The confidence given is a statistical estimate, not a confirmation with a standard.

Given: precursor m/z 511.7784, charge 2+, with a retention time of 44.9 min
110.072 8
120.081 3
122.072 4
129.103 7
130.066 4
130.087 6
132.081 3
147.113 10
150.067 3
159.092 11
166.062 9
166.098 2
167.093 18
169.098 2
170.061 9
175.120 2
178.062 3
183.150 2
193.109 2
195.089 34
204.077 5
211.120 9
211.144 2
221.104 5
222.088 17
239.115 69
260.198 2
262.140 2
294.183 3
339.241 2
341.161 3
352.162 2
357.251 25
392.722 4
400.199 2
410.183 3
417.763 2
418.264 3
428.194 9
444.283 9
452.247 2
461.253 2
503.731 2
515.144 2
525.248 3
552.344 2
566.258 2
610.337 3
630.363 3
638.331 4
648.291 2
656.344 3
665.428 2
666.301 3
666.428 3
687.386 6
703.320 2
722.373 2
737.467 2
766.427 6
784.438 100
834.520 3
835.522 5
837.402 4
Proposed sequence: THPGWSPLK (confidence 99%)
Elemental formula: C48H71N13O12
Mass error: +7.6 ppm
Share of listed intensity explained: 65%
Cleavages seen: 8 of 8
Species: Homo sapiens
Interpreted peaks:
  110.07 immonium H
  129.10 y1-18
  130.09 y1-17
  147.11 y1
  159.09 immonium W
  183.15 int PL-28
  211.12 a2
  211.14 int PL
  221.10 b2-18
  239.12 b2
  260.20 y2
  339.24 y3-18
  341.16 int PGW
  357.25 y3
  392.72 y7^2+
  428.19 int PGWS
  444.28 y4
  452.25 y8-18^2+
  461.25 y8^2+
  525.25 int PGWSP
  630.36 y5
  638.33 int PGWSPL
  648.29 b6-18
  666.30 b6
  687.39 y6
  766.43 y7-18
  784.44 y7

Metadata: Sample from Homo sapiens. Fragmentation technique: HCD.